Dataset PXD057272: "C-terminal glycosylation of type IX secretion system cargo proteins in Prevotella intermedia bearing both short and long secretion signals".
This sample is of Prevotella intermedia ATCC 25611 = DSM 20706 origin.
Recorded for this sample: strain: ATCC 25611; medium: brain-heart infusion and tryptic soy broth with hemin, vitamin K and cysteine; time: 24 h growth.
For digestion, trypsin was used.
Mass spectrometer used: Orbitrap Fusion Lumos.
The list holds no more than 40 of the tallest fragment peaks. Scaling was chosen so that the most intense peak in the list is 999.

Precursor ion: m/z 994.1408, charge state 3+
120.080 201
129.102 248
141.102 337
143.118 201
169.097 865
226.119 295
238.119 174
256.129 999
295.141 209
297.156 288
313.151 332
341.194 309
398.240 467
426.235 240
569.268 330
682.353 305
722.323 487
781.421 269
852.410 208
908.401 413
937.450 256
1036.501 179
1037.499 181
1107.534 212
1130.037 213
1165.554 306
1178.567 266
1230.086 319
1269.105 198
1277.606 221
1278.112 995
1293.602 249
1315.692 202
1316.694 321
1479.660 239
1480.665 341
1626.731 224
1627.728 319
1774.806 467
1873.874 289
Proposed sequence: GLPASPGAASGQ[Deamidated]IVFFADDAAKWHEDGHK, probability 60%
Precursor neutral mass: 2979.401 Da
Peak identities: 256.129 int. PAS; 1278.112 y24^2; 722.323 y6; 398.240 a5; 908.401 y7; 1480.665 y13 iso1; 313.151 int. ASPG; 1627.728 y14 iso1; 341.194 y3; 1165.554 y21^2; 226.119 int. PGA; 1873.874 b20; 297.156 int. PGAA; 1178.567 y10; 937.450 y27^3; 1293.602 y11; 129.102 y1-H2O; 426.235 b5; 1479.660 y13; 1626.731 y14; 1107.534 y9; 120.080 F immonium; 143.118 a2; 1269.105 y24-H2O^2; 1037.499 y8 iso1; 1036.501 y8; 238.119 int. PAS-H2O